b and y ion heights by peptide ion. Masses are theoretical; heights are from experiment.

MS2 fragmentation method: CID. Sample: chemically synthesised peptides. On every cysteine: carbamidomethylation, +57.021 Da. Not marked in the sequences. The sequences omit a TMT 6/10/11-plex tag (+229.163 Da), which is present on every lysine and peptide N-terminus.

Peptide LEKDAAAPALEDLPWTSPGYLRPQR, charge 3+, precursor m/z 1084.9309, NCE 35
400.230, 30 y3
445.254, 10 y7++
472.794, 50 b4++
493.780, 10 y8++
508.313, 10 b5++
537.296, 10 y9++
543.832, 20 b6++
579.350, 50 b7++
587.820, 20 y10++
663.395, 30 b9++
680.860, 10 y11++
719.937, 20 b10++
729.386, 120 y12++
784.458, 30 b11++
785.928, 999 y13++
829.555, 20 b3
832.479, 20 y6
841.972, 210 b12++
843.442, 110 y14++
898.514, 70 b13++
907.963, 20 y15++
944.582, 220 b4
947.040, 50 b14++
986.553, 40 y8
1015.619, 40 b5
1040.080, 40 b15++
1048.550, 50 y18++
1073.585, 20 y9
1086.656, 30 b6
1090.604, 10 b16++
1134.120, 20 b17++
1155.105, 320 y21++
1157.693, 150 b7
1174.633, 20 y10
1254.746, 10 b8
1325.783, 10 b9
1391.248, 20 y23++
1427.281, 80 b22++
1438.867, 10 b10
1455.769, 20 y24++
1457.765, 20 y12
1539.837, 90 b24++
1567.910, 40 b11
1570.849, 30 y13
1682.937, 320 b12
1685.876, 30 y14
1796.021, 50 b13

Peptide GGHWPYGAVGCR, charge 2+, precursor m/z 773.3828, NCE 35
287.192, 30 b1
344.213, 70 b2
392.171, 30 y3
464.237, 30 b6++
481.272, 320 b3
491.239, 40 y4
492.748, 70 b7++
528.267, 90 b8++
562.277, 30 y5
577.801, 40 b9++
601.780, 30 y10++
606.312, 20 b10++
619.298, 80 y6
630.291, 10 y11++
667.351, 470 b4
686.327, 50 b11++
782.361, 40 y7
879.414, 999 y8
927.467, 50 b6
984.489, 60 b7
1055.526, 70 b8
1065.493, 270 y9
1154.594, 80 b9
1202.552, 70 y10
1211.616, 20 b10
1259.574, 30 y11
1371.647, 60 b11

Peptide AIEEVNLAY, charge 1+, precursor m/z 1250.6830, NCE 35
414.291, 50 b2
543.334, 140 b3
672.377, 340 b4
771.445, 350 b5
885.488, 669 b6
998.572, 999 b7
1069.609, 989 b8

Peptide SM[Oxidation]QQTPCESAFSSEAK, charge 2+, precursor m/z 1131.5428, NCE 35
447.313, 200 y2
663.387, 100 y4
720.355, 100 b4
750.419, 200 y5
821.402, 300 b5
897.488, 100 y6
968.525, 100 y7
1055.557, 300 y8
1207.528, 100 b8
1441.683, 999 y11
1542.731, 200 y12

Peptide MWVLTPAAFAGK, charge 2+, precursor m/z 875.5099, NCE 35
361.211, 160 b1
376.276, 40 y1
433.297, 110 y2
504.334, 100 y3
547.290, 340 b2
646.358, 490 b3
651.403, 130 y4
722.440, 90 y5
759.443, 490 b4
793.477, 50 y6
860.490, 350 b5
890.530, 999 y7
991.577, 420 y8
1028.580, 50 b7
1099.617, 60 b8
1104.661, 430 y9
1203.730, 190 y10
1246.686, 40 b9
1317.723, 40 b10
1374.744, 10 b11
1389.809, 160 y11

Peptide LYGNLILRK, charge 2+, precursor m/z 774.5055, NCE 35
343.254, 392 b1
376.276, 999 y1
506.318, 215 b2
521.850, 39 y7++
532.377, 176 y2
563.339, 78 b3
586.871, 215 b8++
603.382, 176 y8++
645.461, 98 y3
677.382, 274 b4
758.545, 646 y4
790.466, 157 b5
871.629, 176 y5
903.550, 215 b6
985.672, 78 y6
1016.634, 196 b7
1042.693, 470 y7
1172.735, 588 b8
1205.757, 685 y8

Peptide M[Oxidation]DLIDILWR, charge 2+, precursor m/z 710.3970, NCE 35
361.198, 20 y2
377.206, 20 b1
474.282, 30 y3
492.233, 120 b2
587.366, 999 y4
605.317, 30 b3
718.401, 10 b4
815.477, 30 y6
833.428, 529 b5
928.561, 250 y7
946.512, 50 b6
1043.588, 60 y8
1059.596, 90 b7
1245.675, 40 b8

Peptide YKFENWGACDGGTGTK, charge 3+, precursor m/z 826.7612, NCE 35
375.221, 20 y6++
376.276, 130 y1
393.234, 10 b1
449.284, 30 b3++
477.323, 50 y2
512.750, 20 y8++
513.805, 140 b4++
534.345, 180 y3
548.269, 10 y9++
570.826, 130 b5++
635.393, 110 y4
663.866, 240 b6++
669.819, 40 y11++
692.414, 390 y5
726.841, 30 y12++
727.895, 350 b8++
749.435, 559 y6
750.491, 170 b2
791.362, 40 y13++
807.911, 240 b9++
864.462, 180 y7
865.424, 999 b10++
893.935, 80 b11++
897.560, 20 b3
922.446, 130 b12++
972.969, 130 b13++
1001.480, 60 b14++
1024.493, 150 y8
1026.602, 60 b4
1043.525, 90 y15++
1052.004, 30 b15++
1095.530, 70 y9
1140.645, 70 b5
1152.552, 240 y10
1326.725, 40 b6
1338.631, 40 y11
1383.746, 20 b7
1452.674, 40 y12
1454.783, 40 b8
1729.841, 20 b10

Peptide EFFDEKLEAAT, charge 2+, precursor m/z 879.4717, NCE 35
359.213, 60 b1
506.281, 50 b2
627.842, 70 b6++
653.350, 40 b3
684.384, 170 b7++
748.906, 839 b8++
768.377, 390 b4
784.424, 729 b9++
819.943, 999 b10++
861.524, 110 y6
897.419, 60 b5
990.567, 240 y7
1105.594, 40 y8
1252.662, 40 y9
1254.677, 20 b6
1399.731, 60 y10

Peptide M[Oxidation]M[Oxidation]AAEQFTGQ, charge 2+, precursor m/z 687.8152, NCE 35
204.098, 101 y2
305.146, 417 y3
377.206, 63 b1
452.214, 480 y4
524.241, 126 b2
580.273, 518 y5
595.278, 190 b3
666.315, 759 b4
709.315, 278 y6
780.352, 101 y7
795.358, 746 b5
851.389, 51 y8
923.416, 835 b6
998.425, 38 y9
1070.485, 999 b7
1171.532, 695 b8
1228.554, 417 b9

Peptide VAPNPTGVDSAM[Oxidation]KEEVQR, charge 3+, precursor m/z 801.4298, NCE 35
329.239, 400 b1
400.276, 400 b2
611.371, 200 b4
661.850, 999 y9++
896.459, 200 y14++
936.500, 200 b14++
1001.022, 200 b15++
1002.007, 400 y16++
1037.526, 599 y17++
1080.589, 799 b9
1114.585, 200 b17++

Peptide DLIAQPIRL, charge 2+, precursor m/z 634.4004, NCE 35
288.203, 40 y2
345.197, 509 b1
401.287, 20 y3
458.281, 400 b2
462.305, 20 y8++
498.340, 310 y4
568.853, 659 b8++
571.365, 579 b3
642.402, 290 b4
697.436, 470 y6
770.461, 999 b5
810.520, 370 y7
867.514, 40 b6
923.604, 539 y8
980.598, 140 b7

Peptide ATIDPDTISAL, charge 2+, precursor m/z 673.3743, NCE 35
290.171, 272 y3
515.339, 182 b3
630.366, 272 b4
716.383, 91 y7
831.409, 182 y8
943.493, 182 b7
1056.578, 999 b8
1143.609, 91 b9

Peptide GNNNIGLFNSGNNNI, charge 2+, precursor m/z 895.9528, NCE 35
360.188, 20 y3
401.235, 30 b2
515.278, 80 b3
531.252, 40 y5
618.284, 130 y6
629.320, 190 b4
732.327, 340 y7
742.405, 999 b5
799.426, 170 b6
879.396, 470 y8
912.510, 719 b7
992.480, 70 y9
1049.501, 529 y10
1059.578, 779 b8
1162.585, 90 y11
1173.621, 320 b9
1260.653, 160 b10
1276.628, 30 y12
1317.675, 40 b11
1390.671, 20 y13
1431.718, 60 b12
1545.761, 40 b13